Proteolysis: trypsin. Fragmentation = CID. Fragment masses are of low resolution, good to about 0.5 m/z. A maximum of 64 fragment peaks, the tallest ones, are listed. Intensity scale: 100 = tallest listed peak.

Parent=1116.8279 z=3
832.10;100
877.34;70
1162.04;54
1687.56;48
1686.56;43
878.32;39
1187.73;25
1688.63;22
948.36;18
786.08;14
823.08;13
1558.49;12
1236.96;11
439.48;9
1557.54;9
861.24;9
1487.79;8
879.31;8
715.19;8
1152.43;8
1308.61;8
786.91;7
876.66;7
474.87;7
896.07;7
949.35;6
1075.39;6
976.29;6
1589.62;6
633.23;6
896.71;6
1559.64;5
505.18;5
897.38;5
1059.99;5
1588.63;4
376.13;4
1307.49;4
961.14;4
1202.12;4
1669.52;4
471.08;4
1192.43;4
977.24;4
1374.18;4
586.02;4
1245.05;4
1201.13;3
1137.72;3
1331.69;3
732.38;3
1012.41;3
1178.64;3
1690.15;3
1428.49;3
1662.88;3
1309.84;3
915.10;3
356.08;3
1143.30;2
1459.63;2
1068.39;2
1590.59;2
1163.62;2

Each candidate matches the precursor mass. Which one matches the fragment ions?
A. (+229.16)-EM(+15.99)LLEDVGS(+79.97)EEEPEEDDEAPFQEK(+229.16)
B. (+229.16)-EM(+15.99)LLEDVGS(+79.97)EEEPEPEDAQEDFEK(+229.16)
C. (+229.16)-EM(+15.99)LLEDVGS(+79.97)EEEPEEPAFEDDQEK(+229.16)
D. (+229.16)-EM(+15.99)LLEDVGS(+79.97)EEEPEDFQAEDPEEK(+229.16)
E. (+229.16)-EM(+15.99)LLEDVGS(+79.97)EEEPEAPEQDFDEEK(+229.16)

Select A ((+229.16)-EM(+15.99)LLEDVGS(+79.97)EEEPEEDDEAPFQEK(+229.16)). In terms of matched b and y ions, the counts are 22 for A, 15 for B, 17 for C, 15 for D and 15 for E.

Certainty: very strong
Ions assigned:
376.13: y1
439.48: y5^2
505.18: y2
633.23: y3
732.38: b4
823.08: y12-H2O^2 or y12-NH3^2
832.10: y12^2
861.24: b5
877.34: y5
878.32: y5 iso1
948.36: y6
949.35: y6 iso1
976.29: b6
977.24: b6 iso1
1012.41: b15-H2O^2
1059.99: y16-H3PO4^2
1075.39: b7
1187.73: b19-H3PO4^2
1192.43: y8
1236.96: b19^2
1307.49: y9
1428.49: b10
1459.63: b11-H3PO4
1557.54: b11
1588.63: b12-H3PO4
1686.56: b12
1687.56: b12 iso1